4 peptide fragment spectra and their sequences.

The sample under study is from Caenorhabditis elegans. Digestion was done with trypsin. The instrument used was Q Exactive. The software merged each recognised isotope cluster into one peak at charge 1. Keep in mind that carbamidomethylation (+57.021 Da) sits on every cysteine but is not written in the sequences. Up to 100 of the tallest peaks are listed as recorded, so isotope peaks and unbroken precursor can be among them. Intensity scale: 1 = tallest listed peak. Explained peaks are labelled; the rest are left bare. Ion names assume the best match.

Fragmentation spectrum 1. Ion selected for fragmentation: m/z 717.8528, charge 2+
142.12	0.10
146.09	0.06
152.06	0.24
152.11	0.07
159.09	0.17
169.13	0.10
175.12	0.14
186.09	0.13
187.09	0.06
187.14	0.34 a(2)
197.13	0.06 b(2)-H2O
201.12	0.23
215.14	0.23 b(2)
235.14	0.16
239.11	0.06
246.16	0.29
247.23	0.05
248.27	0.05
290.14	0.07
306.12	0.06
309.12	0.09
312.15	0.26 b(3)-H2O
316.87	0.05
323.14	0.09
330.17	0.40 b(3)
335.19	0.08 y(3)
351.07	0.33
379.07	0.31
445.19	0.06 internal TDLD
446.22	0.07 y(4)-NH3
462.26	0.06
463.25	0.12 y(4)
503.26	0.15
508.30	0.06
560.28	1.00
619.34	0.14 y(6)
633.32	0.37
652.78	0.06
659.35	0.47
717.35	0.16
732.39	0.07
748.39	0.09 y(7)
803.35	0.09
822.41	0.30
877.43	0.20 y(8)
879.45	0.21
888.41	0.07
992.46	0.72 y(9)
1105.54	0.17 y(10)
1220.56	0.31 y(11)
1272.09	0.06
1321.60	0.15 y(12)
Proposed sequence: LTDLDEEGVQSTK
How sure: 99%
Next best: nothing close
Protein: SWI/SNF complex subunit SMARCC2 (swsn-1, H8ESF3) | Residues: 54-66

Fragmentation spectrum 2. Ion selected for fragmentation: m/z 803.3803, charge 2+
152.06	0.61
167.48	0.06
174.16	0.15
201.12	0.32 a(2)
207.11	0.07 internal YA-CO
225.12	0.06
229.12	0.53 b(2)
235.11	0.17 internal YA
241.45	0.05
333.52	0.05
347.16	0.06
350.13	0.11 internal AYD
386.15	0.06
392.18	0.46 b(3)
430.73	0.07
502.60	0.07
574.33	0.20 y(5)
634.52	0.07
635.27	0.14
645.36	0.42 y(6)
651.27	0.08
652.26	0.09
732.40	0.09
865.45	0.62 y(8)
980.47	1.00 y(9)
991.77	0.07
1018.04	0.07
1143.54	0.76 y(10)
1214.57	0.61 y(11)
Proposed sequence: DLYAYDGYASLAQR
How sure: 99%
Next best: nothing close
Protein: Uncharacterized protein R144.12 (R144.12, Q629J5) | Residues: 180-193

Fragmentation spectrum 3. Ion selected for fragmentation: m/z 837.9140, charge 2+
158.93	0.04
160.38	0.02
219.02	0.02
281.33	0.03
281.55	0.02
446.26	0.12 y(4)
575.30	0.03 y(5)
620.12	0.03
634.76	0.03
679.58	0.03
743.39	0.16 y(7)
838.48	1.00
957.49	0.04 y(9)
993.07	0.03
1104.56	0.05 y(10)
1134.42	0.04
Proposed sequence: ELAEQFDVPAEPTTK
How sure: 90%
Next best: nothing close
Protein: Diphosphomevalonate decarboxylase (CELE_Y48B6A.13, Q9U294) | Residues: 348-362

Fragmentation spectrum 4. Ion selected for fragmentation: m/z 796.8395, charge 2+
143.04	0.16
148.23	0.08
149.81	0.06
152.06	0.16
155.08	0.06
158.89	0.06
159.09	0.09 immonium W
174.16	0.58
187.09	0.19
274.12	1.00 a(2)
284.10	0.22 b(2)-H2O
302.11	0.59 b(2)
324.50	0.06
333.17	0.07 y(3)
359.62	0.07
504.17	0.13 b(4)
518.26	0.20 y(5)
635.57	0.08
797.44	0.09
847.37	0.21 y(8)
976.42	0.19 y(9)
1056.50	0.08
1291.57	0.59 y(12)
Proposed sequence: DWSDLEEEAANADK
How sure: 90%
Next best: nothing close
Protein: FACT complex subunit spt-16 (spt-16, Q9N5R9) | Residues: 988-1001